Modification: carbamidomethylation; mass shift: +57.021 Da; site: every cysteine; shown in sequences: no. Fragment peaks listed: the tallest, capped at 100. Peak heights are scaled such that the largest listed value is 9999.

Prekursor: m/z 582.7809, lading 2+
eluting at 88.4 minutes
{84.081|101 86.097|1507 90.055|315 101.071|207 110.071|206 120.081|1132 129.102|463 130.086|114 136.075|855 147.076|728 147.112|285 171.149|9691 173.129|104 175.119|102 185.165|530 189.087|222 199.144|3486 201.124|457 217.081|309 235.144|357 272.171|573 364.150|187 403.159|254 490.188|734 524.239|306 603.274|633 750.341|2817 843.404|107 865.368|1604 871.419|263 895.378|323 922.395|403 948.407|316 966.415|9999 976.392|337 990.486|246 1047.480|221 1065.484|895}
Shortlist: no confident match
Observed mass: 1163.547 Da

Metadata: Sample organism: Nasonia vitripennis. The digest was prepared with trypsin. MS/MS acquired on Q Exactive HF.